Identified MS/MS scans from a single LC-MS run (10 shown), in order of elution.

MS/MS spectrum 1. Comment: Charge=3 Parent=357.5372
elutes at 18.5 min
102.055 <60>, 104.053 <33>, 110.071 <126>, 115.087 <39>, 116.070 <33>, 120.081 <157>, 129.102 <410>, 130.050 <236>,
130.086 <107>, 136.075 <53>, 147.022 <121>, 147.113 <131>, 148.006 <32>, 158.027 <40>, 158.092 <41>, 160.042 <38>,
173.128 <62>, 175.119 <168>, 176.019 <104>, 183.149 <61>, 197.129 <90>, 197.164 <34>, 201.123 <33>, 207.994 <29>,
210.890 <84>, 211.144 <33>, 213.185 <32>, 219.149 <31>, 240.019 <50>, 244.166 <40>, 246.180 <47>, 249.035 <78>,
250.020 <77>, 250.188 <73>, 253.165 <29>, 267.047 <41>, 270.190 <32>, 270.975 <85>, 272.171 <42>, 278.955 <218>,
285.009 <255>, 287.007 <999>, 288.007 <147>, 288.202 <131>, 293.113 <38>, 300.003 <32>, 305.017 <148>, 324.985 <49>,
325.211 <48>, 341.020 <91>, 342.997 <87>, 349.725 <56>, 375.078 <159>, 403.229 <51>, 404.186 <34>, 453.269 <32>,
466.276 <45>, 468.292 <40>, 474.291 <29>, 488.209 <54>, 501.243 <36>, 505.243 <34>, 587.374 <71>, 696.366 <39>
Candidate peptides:
1) KVFTEYRK | 0.90
Precursor error: -2.1 ppm; Bonds covered: 3 of 7; Order not fixed by the main ion series: K1-F3, T4-E5, Y6-R7
Peaks accounted for: 102.055 = imm(E) | 120.081 = imm(F) | 129.102 = y1-H2O | 130.086 = y1-NH3 | 136.075 = imm(Y) | 147.113 = y1 | 211.144 = b2-NH3 | 466.276 = y3 | 696.366 = y5

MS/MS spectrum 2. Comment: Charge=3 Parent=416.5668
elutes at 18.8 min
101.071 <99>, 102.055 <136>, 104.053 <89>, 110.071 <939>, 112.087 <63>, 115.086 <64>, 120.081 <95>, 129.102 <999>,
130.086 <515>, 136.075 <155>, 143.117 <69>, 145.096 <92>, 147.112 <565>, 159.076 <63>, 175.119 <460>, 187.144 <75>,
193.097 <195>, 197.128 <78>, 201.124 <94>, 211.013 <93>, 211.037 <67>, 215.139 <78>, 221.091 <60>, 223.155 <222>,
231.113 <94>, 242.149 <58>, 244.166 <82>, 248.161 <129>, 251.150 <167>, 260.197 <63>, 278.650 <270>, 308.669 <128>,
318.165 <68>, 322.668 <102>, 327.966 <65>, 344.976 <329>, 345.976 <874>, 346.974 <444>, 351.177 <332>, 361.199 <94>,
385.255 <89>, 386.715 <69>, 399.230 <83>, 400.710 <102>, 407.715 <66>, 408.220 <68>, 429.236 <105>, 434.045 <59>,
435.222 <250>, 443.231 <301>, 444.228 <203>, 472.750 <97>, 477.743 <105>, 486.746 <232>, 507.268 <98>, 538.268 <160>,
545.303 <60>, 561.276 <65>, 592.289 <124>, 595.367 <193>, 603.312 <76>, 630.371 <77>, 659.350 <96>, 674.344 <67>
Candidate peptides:
1) HIQQHGVSLTK | 0.99
Precursor error: +0.3 ppm; Bonds covered: 8 of 10; Order not fixed by the main ion series: H1-I2
Peaks accounted for: 101.071 = imm(Q) | 110.071 = imm(H) | 129.102 = y1-H2O | 130.086 = y1-NH3 | 147.112 = y1 | 223.155 = a2 | 248.161 = y2 | 251.150 = b2 | 322.668 = b5^2 | 351.177 = b6^2 | 361.199 = b3-H2O | 400.710 = b7^2 | 435.222 = b8-H2O^2 | 444.228 = b8^2 | 507.268 = b4

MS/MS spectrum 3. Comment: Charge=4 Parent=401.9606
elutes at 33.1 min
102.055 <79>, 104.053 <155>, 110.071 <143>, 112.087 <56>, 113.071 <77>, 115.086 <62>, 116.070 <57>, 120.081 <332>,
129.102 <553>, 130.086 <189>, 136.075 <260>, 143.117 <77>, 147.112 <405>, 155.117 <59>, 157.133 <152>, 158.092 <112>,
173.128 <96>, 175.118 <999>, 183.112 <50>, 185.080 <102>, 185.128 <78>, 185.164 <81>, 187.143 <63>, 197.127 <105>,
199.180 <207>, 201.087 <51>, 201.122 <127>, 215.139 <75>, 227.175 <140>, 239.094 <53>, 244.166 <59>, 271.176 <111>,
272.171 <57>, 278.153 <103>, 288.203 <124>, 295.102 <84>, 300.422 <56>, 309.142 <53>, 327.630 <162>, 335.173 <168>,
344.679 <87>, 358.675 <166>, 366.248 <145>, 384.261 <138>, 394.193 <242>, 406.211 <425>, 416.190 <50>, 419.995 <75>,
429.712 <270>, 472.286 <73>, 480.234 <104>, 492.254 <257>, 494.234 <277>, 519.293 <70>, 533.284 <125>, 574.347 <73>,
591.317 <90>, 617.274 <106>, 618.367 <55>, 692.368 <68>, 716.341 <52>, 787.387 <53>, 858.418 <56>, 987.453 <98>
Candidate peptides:
1) GVHEGHVAAEVIAGMK | 0.99
Precursor error: -0.5 ppm; Bonds covered: 10 of 15; Order not fixed by the main ion series: G1-H6
Peaks accounted for: 102.055 = imm(E) | 104.053 = imm(M) | 110.071 = imm(H) | 129.102 = a2 | 130.086 = y1-NH3 | 147.112 = y1 | 157.133 = int(IA-CO) | 185.128 = int(IA) | 201.087 = int(AE) | 278.153 = y2 | 309.142 = b6^2 | 335.173 = y3 | 358.675 = b7^2 | 394.193 = b8^2 | 406.211 = y4 | 429.712 = b9^2 | 494.234 = b10^2 | 519.293 = y5 | 617.274 = b6 | 618.367 = y6 | 716.341 = b7 | 787.387 = b8 | 858.418 = b9 | 987.453 = b10

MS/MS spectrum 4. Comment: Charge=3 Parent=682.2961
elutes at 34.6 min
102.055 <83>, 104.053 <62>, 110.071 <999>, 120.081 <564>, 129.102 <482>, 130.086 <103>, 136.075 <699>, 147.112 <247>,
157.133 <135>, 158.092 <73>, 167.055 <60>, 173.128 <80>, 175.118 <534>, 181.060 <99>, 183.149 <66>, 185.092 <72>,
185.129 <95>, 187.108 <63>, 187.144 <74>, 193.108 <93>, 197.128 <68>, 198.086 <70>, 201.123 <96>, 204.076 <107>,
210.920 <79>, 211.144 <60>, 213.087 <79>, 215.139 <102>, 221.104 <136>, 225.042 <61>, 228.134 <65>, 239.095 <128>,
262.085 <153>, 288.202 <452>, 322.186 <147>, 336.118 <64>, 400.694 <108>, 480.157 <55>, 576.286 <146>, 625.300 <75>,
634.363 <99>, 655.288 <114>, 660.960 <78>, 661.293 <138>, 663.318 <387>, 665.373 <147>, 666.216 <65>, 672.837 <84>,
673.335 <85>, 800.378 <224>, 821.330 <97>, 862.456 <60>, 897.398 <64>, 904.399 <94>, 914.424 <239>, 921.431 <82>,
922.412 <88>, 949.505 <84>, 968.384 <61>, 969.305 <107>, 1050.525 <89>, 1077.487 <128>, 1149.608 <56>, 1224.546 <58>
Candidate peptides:
1) HM(ox)NSTSFFYNHSSQWR | 0.90
Precursor error: +0.9 ppm; Bonds covered: 7 of 15; Order not fixed by the main ion series: H1-F7, S13-W15
Peaks accounted for: 104.053 = imm(M) | 110.071 = imm(H) | 120.081 = imm(F) | 136.075 = imm(Y) | 158.092 = y1-NH3 | 175.118 = y1 | 221.104 = b2-CH4SO | 262.085 = int(M(ox)N) | 400.694 = y6^2 | 576.286 = y4 | 660.960 = precursor-CH4SO^3 | 661.293 = precursor-CH4SO^3+i | 663.318 = y5 | 800.378 = y6 | 821.330 = b7 | 897.398 = y7-NH3 | 904.399 = b8-CH4SO | 914.424 = y7 | 968.384 = b8 | 1077.487 = y8 | 1224.546 = y9

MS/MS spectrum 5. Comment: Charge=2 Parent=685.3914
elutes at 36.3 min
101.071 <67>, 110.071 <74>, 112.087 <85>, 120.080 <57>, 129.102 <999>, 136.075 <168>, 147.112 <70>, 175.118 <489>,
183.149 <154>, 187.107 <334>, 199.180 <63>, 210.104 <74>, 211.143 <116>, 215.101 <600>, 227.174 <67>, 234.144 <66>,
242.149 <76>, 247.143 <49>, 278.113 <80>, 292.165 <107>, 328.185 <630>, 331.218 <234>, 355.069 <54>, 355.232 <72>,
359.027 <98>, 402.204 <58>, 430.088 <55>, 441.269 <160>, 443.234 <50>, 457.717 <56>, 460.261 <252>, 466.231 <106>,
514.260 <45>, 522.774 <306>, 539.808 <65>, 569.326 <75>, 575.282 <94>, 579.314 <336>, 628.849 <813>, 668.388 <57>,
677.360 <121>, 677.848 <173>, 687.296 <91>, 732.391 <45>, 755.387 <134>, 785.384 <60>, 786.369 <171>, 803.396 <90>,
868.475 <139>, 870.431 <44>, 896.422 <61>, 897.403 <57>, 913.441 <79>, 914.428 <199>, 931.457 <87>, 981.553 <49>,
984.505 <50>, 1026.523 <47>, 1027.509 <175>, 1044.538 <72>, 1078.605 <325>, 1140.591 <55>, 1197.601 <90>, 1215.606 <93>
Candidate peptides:
1) YKPLLGTSYISK | 0.90
Precursor error: +2.1 ppm; Bonds covered: 6 of 11; Order not fixed by the main ion series: Y1-K2, G6-I10
Peaks accounted for: 129.102 = y1-H2O | 136.075 = imm(Y) | 147.112 = y1 | 234.144 = y2 | 292.165 = b2 | 539.808 = y10^2 | 579.314 = y5-H2O | 755.387 = y7 | 868.475 = y8 | 981.553 = y9 | 1078.605 = y10

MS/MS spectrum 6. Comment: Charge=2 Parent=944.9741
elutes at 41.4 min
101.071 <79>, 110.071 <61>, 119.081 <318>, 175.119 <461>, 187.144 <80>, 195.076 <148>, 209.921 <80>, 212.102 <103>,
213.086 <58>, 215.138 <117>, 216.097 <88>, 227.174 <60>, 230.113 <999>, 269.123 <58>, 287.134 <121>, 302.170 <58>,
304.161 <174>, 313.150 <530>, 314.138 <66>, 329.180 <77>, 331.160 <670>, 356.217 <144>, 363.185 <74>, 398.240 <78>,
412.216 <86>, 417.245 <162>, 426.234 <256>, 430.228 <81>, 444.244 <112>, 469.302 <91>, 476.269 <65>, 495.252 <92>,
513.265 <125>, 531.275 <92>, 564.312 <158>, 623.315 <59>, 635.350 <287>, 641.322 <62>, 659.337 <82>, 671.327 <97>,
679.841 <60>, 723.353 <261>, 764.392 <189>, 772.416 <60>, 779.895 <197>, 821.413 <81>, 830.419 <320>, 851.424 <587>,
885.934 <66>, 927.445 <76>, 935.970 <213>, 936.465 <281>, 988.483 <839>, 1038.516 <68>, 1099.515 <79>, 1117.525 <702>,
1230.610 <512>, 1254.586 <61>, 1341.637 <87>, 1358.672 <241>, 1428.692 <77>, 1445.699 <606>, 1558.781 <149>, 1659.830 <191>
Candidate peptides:
1) TQTLSQLEHSEAFIER | 0.99
Precursor error: +0.5 ppm; Bonds covered: 14 of 15; Order not fixed by the main ion series: T1-Q2
Peaks accounted for: 101.071 = imm(Q) | 110.071 = imm(H) | 175.119 = y1 | 187.144 = int(TL-CO) | 212.102 = b2-H2O | 213.086 = b2-NH3 | 215.138 = int(TL) | 216.097 = int(SQ) | 230.113 = b2 | 287.134 = y2-NH3 | 302.170 = int(TLS) | 304.161 = y2 | 313.150 = b3-H2O | 314.138 = b3-NH3 | 329.180 = int(LSQ) | 331.160 = b3 | 417.245 = y3 | 426.234 = b4-H2O | 430.228 = int(QTLS) | 444.244 = b4 | 513.265 = b5-H2O | 531.275 = b5 | 564.312 = y4 | 635.350 = y5 | 641.322 = b6-H2O | 659.337 = b6 | 671.327 = y11-NH3^2 | 679.841 = y11^2 | 723.353 = y12^2 | 764.392 = y6 | 772.416 = b7 | 779.895 = y13^2 | 821.413 = y14-H2O^2 | 830.419 = y14^2 | 851.424 = y7 | 885.934 = y15-NH3^2 | 935.970 = precursor-H2O^2 | 936.465 = precursor-NH3^2 | 988.483 = y8 | 1038.516 = b9 | 1099.515 = y9-H2O | 1117.525 = y9 | 1230.610 = y10 | 1254.586 = b11 | 1341.637 = y11-NH3 | 1358.672 = y11 | 1445.699 = y12 | 1558.781 = y13 | 1659.830 = y14

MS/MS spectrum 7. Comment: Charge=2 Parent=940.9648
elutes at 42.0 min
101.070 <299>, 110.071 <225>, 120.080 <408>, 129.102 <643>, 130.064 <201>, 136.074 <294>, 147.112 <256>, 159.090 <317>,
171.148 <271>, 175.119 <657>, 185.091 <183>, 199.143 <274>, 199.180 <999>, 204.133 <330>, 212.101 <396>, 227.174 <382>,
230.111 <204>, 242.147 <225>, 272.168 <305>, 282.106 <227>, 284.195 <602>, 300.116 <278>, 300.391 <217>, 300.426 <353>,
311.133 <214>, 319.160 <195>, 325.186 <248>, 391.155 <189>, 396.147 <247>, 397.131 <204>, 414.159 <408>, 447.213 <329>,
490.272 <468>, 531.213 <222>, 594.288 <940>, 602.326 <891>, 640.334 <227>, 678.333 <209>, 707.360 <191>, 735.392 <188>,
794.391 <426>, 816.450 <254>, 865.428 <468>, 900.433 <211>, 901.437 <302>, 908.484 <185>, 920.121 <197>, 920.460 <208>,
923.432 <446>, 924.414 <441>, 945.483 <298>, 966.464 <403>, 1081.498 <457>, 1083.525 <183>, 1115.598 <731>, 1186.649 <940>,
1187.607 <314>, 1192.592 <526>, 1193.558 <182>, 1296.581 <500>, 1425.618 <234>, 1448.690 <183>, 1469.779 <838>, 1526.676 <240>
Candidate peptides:
1) IIGATESQDTASIFQDGK | 0.99
Precursor error: -0.7 ppm; Bonds covered: 15 of 17; Order not fixed by the main ion series: S7-Q8
Peaks accounted for: 101.070 = imm(Q) | 120.080 = imm(F) | 129.102 = y1-H2O | 147.112 = y1 | 199.180 = a2 | 204.133 = y2 | 212.101 = int(GAT-H2O) | 227.174 = b2 | 230.111 = int(GAT) | 242.147 = int(IGA) | 284.195 = b3 | 319.160 = y3 | 391.155 = int(FQD) | 447.213 = y4 | 594.288 = y5 | 707.360 = y6 | 794.391 = y7 | 865.428 = y8 | 966.464 = y9 | 1081.498 = y10 | 1296.581 = y12 | 1425.618 = y13 | 1526.676 = y14

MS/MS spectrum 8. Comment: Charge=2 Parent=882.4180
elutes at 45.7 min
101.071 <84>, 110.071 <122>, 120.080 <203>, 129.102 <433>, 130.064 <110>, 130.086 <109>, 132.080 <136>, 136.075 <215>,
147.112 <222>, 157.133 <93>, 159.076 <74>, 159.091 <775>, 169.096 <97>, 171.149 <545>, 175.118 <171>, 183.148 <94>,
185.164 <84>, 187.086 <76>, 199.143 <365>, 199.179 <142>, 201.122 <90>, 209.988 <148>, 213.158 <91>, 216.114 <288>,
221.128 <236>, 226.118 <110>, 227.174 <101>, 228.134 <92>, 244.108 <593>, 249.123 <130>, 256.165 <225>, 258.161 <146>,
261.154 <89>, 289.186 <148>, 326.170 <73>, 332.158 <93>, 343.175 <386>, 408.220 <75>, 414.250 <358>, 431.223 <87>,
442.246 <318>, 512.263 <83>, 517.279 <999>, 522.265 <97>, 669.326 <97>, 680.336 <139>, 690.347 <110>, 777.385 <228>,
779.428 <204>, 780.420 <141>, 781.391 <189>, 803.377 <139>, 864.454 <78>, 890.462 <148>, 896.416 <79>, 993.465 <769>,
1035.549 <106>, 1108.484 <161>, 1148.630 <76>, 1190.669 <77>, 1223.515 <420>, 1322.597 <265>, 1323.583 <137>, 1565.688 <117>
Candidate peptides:
1) VVGWVDDPDTYPMAAK | 0.99
Precursor error: -1.2 ppm; Bonds covered: 12 of 15; Order not fixed by the main ion series: P12-M13
Peaks accounted for: 129.102 = y1-H2O | 130.086 = y1-NH3 | 136.075 = imm(Y) | 147.112 = y1 | 159.091 = imm(W) | 171.149 = a2 | 199.143 = b2 | 201.122 = y2-NH3 | 216.114 = int(GW-CO) | 244.108 = int(GW) | 256.165 = b3 | 289.186 = y3 | 343.175 = int(VGW) | 414.250 = a4 | 442.246 = b4 | 517.279 = y5 | 680.336 = y6 | 781.391 = y7 | 896.416 = y8 | 993.465 = y9 | 1108.484 = y10 | 1223.515 = y11 | 1322.597 = y12 | 1565.688 = y14

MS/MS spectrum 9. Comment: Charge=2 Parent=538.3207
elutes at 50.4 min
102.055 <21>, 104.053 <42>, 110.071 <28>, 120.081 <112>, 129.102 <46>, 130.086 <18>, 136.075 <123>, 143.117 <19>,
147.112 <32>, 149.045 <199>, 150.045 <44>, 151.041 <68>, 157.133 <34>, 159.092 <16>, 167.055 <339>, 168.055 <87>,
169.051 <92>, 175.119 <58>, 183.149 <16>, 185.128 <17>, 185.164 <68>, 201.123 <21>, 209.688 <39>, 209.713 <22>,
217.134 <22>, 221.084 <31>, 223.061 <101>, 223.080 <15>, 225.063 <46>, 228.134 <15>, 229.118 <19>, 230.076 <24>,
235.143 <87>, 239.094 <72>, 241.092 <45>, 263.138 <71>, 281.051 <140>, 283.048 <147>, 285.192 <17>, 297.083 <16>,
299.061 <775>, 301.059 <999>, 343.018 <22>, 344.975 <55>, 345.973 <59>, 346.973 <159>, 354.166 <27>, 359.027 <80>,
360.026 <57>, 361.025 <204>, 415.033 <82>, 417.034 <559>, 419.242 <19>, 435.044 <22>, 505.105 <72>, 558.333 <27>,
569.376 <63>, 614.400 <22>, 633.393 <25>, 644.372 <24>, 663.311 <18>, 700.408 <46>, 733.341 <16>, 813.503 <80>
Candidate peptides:
1) YVIMPLALR | 0.90
Precursor error: +0.8 ppm; Bonds covered: 3 of 8; Order not fixed by the main ion series: Y1-V2, I3-M4, P5-L8
Peaks accounted for: 104.053 = imm(M) | 136.075 = imm(Y) | 175.119 = y1 | 235.143 = a2 | 263.138 = b2 | 285.192 = y5^2 | 569.376 = y5 | 813.503 = y7

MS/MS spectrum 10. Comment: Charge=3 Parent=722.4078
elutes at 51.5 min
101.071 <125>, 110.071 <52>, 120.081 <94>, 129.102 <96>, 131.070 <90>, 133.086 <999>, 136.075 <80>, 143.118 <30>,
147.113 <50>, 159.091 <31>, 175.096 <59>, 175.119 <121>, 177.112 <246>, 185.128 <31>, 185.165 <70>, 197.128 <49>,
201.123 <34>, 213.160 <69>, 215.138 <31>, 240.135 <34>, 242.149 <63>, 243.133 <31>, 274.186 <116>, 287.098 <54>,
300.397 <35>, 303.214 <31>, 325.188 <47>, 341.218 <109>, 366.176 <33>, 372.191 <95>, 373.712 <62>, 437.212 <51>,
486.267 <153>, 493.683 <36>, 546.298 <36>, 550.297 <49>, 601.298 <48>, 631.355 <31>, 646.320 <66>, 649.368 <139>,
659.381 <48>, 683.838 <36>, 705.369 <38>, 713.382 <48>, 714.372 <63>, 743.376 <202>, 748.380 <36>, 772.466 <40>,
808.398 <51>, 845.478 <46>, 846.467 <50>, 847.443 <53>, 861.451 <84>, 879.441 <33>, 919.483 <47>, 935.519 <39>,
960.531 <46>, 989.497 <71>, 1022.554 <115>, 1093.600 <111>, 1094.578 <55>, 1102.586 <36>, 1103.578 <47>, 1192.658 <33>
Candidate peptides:
1) EVHAIVPVQVASYLLNEKR | 0.98
Precursor error: +0.5 ppm; Bonds covered: 15 of 18; Order not fixed by the main ion series: E1-H3, N16-E17
Peaks accounted for: 101.071 = imm(Q) | 110.071 = imm(H) | 136.075 = imm(Y) | 175.119 = y1 | 201.123 = a2 | 303.214 = y2 | 325.188 = b6^2 | 366.176 = b3 | 373.712 = b7^2 | 437.212 = b4 | 546.298 = y4 | 550.297 = b5 | 631.355 = b6-H2O | 649.368 = b6 | 659.381 = y5 | 772.466 = y6 | 845.478 = b8 | 935.519 = y7 | 960.531 = y17-NH3^2 | 1022.554 = y8 | 1093.600 = y9 | 1192.658 = y10
Another precursor seems to contribute: VLQLQFIDPDVR [z=2] - 213.160 = b2 | 274.186 = y2 | 341.218 = b3 | 486.267 = y4 | 714.372 = y6 | 989.497 = y8 | 1102.586 = y9

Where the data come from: The peptides result from digestion with trypsin. Instrument | Q Exactive HF.